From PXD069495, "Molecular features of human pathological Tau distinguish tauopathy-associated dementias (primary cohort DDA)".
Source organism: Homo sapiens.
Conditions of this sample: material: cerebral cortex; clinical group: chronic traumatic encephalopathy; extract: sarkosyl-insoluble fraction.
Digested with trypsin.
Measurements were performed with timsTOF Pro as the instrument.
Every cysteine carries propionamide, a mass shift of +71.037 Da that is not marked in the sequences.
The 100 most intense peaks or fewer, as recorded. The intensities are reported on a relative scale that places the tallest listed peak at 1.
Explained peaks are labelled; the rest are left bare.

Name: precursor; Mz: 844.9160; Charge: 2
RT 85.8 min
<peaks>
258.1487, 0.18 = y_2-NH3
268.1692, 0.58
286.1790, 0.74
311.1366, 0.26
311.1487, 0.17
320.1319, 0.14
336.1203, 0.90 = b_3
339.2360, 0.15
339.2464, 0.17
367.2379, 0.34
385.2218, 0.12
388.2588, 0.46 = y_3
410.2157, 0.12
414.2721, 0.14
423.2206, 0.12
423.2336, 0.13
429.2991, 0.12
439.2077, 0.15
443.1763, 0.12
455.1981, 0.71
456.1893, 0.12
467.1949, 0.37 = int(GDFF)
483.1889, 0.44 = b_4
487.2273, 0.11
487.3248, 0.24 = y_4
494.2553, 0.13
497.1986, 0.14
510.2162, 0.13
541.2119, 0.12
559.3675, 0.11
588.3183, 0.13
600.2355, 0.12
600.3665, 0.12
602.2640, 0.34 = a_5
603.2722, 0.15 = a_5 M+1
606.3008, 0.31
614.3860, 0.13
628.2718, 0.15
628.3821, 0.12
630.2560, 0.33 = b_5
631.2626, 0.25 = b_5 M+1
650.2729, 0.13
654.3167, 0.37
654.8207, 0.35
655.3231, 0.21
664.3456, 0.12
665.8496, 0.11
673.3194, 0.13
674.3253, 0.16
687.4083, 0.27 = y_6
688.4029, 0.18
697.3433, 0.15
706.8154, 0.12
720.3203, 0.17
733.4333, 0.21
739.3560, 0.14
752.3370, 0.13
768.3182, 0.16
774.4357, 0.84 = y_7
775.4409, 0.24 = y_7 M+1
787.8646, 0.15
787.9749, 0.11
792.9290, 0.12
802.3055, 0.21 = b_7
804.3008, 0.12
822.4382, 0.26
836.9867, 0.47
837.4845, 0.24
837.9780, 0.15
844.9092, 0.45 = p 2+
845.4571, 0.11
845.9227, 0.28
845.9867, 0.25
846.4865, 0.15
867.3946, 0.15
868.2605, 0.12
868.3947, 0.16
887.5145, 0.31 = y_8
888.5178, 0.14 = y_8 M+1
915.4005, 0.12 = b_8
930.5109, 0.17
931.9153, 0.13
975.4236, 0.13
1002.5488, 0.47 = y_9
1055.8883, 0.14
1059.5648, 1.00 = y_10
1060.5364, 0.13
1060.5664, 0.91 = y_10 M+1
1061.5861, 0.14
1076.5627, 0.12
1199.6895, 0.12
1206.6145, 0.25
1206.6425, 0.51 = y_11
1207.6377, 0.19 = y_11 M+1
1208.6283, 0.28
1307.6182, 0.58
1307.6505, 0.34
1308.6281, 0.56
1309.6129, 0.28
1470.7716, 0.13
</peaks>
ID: YGDFFGDISEAVIQK
Estimated confidence: 99%
Modifications: none | Elemental formula: C78H113N17O25 | Monoisotopic mass: 1687.8094 Da | Backbone bonds with an ion: 9 of 14 | Protein's organism: Homo sapiens | Neutral mass: 1687.817 Da | Specificity: one end was not made by the enzyme | Order not shown by the fragments: Y1-D3, E10-A11, I13-K15